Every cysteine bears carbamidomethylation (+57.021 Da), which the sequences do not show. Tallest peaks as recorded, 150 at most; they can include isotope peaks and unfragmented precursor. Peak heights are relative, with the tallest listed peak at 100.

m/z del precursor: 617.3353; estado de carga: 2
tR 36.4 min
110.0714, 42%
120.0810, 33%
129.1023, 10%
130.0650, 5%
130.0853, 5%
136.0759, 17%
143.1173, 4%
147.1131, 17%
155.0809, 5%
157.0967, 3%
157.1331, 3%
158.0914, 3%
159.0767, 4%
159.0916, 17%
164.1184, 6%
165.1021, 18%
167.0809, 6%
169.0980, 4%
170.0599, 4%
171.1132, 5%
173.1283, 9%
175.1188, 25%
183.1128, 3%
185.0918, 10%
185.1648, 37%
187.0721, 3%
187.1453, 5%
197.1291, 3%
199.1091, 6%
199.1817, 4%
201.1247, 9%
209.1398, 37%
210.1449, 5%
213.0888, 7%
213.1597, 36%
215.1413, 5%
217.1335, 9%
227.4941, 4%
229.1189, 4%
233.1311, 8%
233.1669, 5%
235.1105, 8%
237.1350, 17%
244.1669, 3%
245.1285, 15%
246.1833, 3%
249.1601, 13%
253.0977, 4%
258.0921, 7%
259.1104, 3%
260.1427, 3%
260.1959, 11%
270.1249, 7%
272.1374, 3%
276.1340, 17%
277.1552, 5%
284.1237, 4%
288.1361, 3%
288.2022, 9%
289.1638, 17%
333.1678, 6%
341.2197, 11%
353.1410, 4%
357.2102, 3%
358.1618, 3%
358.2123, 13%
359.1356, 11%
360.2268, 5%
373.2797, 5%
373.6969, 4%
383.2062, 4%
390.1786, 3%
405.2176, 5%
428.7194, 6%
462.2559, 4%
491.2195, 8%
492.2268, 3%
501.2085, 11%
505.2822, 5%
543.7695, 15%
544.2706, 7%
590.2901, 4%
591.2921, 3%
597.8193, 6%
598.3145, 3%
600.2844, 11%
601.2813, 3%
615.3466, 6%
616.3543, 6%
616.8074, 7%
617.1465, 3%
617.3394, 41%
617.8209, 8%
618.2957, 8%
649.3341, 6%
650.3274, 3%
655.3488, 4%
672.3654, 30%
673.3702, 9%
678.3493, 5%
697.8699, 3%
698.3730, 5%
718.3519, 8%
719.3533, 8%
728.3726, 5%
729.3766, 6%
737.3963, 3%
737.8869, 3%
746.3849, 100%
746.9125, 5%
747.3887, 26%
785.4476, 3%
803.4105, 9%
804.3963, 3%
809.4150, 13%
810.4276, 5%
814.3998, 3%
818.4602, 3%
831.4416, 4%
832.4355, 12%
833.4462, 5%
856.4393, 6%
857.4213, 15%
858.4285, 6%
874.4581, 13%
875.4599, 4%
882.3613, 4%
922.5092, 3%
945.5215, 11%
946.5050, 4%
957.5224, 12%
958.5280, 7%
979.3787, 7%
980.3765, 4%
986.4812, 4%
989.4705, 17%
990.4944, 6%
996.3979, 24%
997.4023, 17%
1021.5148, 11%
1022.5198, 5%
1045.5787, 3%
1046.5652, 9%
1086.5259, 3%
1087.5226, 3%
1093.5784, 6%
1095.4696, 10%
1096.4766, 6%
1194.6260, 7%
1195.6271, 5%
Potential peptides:
1. VLFQPGSMQVK: confident
Formula: C56H92N14O15S | Calculated mass: 1232.6587 Da | Mass error: -2.2 ppm | Backbone bonds with an ion: 7 of 10 | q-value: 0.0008 | Taxon: Bos taurus | Measured neutral mass: 1232.656 Da | Residues the ladder does not order: V1-L2, G6-S7, M8-Q9
Fragment assignments: 147.11 (y1+); 246.18 (y2+); 505.28 (y4+); 649.33 (y6+); 746.38 (y7+); 373.70 (y7++); 1021.51 (y9+); 213.16 (b2+); 360.23 (b3+); 129.10 (y1-H2O+); 130.09 (y1-NH3+); 357.21 (y3-NH3+); 728.37 (y7-H2O+); 856.44 (y8-H2O+); 857.42 (y8-NH3+); 428.72 (y8-H2O++); 185.16 (a2+); 617.34 (precursor++); 600.28 (PGSMQV internal); 120.08 (imm(F)); 747.39 (y7+ 13C); 858.43 (y8-NH3+ 13C); 1022.52 (y9+ 13C)
Another precursor seems to contribute: FPDAGEDELLK, 2+, precursor 617.30. Ions: 245.13 (b2+); 260.20 (y2+); 373.28 (y3+); 803.41 (y7+); 874.46 (y8+); 1086.53 (y10+)

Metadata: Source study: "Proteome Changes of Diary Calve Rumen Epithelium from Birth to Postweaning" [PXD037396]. In terms of species, the sample is from Bos taurus. Sample conditions: strain: Holstein; material: rumen epithelium. Proteolysis was carried out with trypsin. Instrument: Q Exactive HF, HCD.